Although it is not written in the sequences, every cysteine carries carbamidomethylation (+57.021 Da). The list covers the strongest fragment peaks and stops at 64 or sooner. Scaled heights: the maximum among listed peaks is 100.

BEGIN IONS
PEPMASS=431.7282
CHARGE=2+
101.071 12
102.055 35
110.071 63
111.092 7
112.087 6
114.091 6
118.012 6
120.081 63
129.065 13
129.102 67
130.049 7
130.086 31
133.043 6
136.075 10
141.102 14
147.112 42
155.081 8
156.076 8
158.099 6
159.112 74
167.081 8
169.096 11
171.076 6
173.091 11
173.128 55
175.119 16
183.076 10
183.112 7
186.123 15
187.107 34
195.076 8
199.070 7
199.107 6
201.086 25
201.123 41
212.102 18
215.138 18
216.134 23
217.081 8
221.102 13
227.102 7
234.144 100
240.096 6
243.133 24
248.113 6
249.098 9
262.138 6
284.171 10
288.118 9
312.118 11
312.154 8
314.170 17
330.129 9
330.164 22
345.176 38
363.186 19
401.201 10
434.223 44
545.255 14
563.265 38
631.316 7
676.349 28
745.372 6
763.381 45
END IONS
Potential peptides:
  VSLEAESK - near certain
PTMs: none
Elemental formula: C36H63N9O15
Theoretical neutral mass: 861.4444 Da
Precursor error: -2.9 ppm
Matched intensity: 71%
Cleavages seen: 7 of 7
Protein match: C-reactive protein (Crp, P48199)
Protein's organism: Rattus norvegicus
Measured neutral mass: 861.442 Da
Peptide ends: one end was not made by the enzyme
Peak annotations:
102.055 Imm-E
129.102 y1-H2O+
130.086 y1-NH3+
147.112 y1+
159.112 a2+
169.096 b2-H2O+
173.091 int. EA-CO
173.128 int. SL-CO
183.076 int. EA-H2O
183.112 int. SL-H2O
187.107 b2+
199.070 int. ES-H2O
201.086 int. EA
201.123 int. SL
215.138 int. LE-CO
216.134 y2-H2O+
217.081 int. ES
234.144 y2+
243.133 int. LE
288.118 int. AES
312.118 int. EAE-H2O
314.170 int. LEA
330.129 int. EAE
330.164 y6-NH3++
345.176 y3-H2O+
363.186 y3+
401.201 int. SLEA
434.223 y4+
545.255 y5-H2O+
563.265 y5+
676.349 y6+
745.372 y7-H2O+
763.381 y7+

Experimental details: The sample was obtained from Rattus norvegicus. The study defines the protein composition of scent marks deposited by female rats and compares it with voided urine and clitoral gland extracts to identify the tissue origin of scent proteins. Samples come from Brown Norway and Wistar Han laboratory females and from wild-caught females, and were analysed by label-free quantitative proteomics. Conditions of this sample: method: nanoLC-MS/MS, data-dependent acquisition, label-free. Enzyme used for proteolysis: trypsin.